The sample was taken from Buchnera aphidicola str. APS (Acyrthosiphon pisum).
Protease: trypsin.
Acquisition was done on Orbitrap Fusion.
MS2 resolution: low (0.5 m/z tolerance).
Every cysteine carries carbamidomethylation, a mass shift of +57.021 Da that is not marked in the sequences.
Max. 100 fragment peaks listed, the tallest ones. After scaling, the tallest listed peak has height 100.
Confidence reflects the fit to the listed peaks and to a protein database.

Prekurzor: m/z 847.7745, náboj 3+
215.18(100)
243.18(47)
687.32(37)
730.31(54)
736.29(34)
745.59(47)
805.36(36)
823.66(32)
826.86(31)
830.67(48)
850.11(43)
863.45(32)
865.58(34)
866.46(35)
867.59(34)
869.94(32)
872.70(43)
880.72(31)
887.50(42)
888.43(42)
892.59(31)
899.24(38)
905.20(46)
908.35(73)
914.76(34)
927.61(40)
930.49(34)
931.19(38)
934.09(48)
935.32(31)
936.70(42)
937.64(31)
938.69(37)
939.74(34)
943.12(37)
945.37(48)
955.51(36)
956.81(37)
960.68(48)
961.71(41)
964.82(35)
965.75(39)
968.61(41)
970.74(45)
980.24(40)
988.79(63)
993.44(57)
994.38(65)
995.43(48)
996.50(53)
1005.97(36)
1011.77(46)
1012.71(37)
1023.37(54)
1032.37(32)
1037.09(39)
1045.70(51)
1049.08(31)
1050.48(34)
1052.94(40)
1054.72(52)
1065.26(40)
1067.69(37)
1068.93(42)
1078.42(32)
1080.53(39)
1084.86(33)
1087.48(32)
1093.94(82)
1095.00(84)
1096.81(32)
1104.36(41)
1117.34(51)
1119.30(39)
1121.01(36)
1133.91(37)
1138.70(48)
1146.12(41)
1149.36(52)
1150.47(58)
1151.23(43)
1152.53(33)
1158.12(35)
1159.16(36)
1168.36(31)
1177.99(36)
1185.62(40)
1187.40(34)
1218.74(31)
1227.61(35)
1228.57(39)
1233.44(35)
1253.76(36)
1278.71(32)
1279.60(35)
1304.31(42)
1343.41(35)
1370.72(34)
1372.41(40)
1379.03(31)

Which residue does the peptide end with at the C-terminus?
K, lysine.

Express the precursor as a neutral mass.
2540.302 Da = 3 × (m/z − 1.00728).

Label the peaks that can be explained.
865.58 (y7), 1278.71 (y12), 914.76 (y18++), 943.12 (y19++ +G), 993.44 (y20++ +T), 1093.94 (y22++ +AE), 1150.47 (y23++ +I), 243.18 (b2 +EI), 215.18 (a2)

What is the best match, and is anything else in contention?
1) EIIAETGAGQHGVASAIACALFNLK (very likely)